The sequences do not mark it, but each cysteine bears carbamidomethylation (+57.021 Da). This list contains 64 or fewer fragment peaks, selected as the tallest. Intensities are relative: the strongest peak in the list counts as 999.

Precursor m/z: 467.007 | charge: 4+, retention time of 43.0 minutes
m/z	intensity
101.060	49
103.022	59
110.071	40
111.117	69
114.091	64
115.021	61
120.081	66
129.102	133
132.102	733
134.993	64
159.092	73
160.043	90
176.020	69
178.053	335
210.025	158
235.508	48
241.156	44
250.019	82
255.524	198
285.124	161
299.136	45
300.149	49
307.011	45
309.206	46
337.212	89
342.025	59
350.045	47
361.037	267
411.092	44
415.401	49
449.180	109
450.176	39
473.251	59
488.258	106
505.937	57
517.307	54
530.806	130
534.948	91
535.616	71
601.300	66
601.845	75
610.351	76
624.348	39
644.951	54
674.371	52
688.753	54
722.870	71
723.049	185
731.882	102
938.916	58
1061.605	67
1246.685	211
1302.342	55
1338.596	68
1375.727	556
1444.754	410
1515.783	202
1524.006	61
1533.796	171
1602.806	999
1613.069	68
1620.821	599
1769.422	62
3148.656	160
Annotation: 132.10 = y1 +L, 530.81 = b9++, 1246.69 = b10 +W, 1375.73 = b11 +E, 731.88 = b12++ +S, 488.26 = b12+++, 1533.80 = b13 +A, 1620.82 = b14 +S, 114.09 = y1-H2O, 1444.75 = b12-H2O, 722.87 = b12-H2O++, 1515.78 = b13-H2O, 1602.81 = b14-H2O, 110.07 = immonium H, 159.09 = immonium W
Assignment: SSKITHRIHWESASLL (confident)
Elemental formula: C83H133N25O24
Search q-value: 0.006
Protein match: Complement C3 (C3, P01024)
Species: Homo sapiens
Measured neutral mass: 1863.999 Da
Residues whose order the peaks leave open: S1-H9

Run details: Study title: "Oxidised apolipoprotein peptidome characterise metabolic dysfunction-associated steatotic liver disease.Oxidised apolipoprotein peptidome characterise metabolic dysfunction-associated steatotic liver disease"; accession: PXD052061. The origin of the sample is Homo sapiens. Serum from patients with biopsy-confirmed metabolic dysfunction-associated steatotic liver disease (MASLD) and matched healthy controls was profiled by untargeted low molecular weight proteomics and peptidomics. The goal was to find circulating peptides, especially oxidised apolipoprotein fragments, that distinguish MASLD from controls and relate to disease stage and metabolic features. Sample conditions: material: serum. Was there a digestion step? No, the peptides were measured without protease treatment. For these measurements the instrument was Q Exactive.